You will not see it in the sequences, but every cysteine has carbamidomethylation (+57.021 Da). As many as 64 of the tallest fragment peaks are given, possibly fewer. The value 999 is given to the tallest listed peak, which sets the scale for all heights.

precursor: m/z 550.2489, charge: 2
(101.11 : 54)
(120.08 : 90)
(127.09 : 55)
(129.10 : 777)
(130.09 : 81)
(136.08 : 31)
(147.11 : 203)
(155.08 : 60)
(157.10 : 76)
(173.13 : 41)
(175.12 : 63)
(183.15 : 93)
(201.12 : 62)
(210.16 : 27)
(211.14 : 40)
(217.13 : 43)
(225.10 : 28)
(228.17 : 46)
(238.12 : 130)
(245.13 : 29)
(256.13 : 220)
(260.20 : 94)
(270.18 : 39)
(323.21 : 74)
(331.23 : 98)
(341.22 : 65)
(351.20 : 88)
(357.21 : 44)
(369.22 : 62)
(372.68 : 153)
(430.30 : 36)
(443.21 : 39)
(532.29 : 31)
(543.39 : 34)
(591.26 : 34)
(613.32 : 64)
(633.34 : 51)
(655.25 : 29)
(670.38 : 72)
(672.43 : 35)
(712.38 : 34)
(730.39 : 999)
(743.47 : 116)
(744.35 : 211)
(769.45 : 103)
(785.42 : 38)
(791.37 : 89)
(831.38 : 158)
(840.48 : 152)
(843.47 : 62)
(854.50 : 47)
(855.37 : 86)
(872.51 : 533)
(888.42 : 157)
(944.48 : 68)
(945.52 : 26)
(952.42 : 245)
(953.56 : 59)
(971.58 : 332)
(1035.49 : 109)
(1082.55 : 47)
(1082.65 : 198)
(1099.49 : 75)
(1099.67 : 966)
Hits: {"FPSLM[+15.9949]DAM[+15.9949]R": "good"}
Theoretical neutral mass: 1098.4838 Da
Precursor mass error: -0.5 ppm
Intensity explained: 11%
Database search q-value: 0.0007
Order not shown by the fragments: S3-L4, M5-M8
Fragment matches: 175.12 [y1]; 655.25 [y5]; 855.37 [y7]; 952.42 [y8]; 245.13 [b2]; 591.26 [y5-CH4SO]; 791.37 [y7-CH4SO]; 888.42 [y8-CH4SO]; 217.13 [a2]; 1099.49 [parent]; 120.08 [immonium F]

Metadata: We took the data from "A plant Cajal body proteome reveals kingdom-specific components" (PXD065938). The analysed material came from Nicotiana benthamiana. Conditions of this sample: material: leaf nuclear fractions and isolated Cajal bodies; extract: fluorescence-activated sorted nuclei and particles, crosslink reversed; method: label-free, Orbitrap Exploris 480, top20 HCD; pooled peak list. For digestion, trypsin was used. Where isotope peaks gave a fragment's charge, it was converted to its singly charged m/z.